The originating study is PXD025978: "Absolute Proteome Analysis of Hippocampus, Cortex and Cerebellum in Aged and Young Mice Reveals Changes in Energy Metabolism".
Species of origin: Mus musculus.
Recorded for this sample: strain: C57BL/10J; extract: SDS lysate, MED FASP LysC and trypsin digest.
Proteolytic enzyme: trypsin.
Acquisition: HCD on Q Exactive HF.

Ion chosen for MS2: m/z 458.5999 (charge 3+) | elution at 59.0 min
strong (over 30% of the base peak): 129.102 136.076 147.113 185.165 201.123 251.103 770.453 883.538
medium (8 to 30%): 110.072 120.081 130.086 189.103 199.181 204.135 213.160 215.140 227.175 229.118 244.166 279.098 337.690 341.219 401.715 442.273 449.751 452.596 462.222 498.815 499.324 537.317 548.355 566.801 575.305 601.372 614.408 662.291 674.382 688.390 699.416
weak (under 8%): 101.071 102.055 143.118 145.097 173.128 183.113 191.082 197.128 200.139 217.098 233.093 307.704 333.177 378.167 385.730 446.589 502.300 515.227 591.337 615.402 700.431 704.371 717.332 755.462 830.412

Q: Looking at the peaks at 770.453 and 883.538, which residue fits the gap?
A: The peaks are 113.085 apart, matching leucine or isoleucine (L/I) with residue mass 113.084.

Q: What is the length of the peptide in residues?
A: It contains 12 residues.

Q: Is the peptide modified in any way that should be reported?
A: The answer is no.

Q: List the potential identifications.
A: {"DYVILATRTPPK": 0.99}

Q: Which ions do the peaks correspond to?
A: a2 = 251.103, y8 = 883.538, y1-H2O = 129.102, y7 = 770.453, immonium Y = 136.076, y1 = 147.113, int. VI-CO = 185.165, y1-NH3 = 130.086, b2 = 279.098, y2 = 244.166, y9 2+ = 498.815, int. IL-CO = 199.181, int. VI = 213.160, y3 = 341.219, prec-H2O 3+ = 452.596, y6 = 699.416, int. IL = 227.175, y10 2+ = 548.355, y7 2+ = 385.730, b3 = 378.167